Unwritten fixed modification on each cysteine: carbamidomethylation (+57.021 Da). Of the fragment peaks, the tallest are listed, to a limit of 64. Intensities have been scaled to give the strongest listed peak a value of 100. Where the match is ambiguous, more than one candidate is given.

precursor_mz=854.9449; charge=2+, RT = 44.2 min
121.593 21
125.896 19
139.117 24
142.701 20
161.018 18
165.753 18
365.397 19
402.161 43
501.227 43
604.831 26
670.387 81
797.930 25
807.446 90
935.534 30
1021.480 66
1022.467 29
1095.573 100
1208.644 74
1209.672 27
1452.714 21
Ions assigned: [(402.161, "b5"), (501.227, "b6"), (604.831, "y10^2+"), (670.387, "y6"), (807.446, "y7"), (935.534, "y8"), (1021.480, "b10-18"), (1022.467, "b10-17"), (1095.573, "y9"), (1208.644, "y10")]
Putative IDs:
  DSGAAVICKHPGIVER (0.90)
Molecular formula: C72H121N23O23S
Calculated monoisotopic mass: 1707.8726 Da
Backbone bonds with an ion: 6 of 15
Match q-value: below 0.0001
From protein: DNA-directed RNA polymerase subunit beta (rpoB, A0ABM5M3Q1)

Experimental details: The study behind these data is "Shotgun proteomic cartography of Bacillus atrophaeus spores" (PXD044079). The sample was taken from Bacillus atrophaeus ATCC 9372. Conditions of this sample: strain: ATCC 9372; material: spores; extract: SDS-PAGE single band, trypsin digest. Protein digestion was performed with trypsin. The experiment used Q Exactive HF as its mass spectrometer.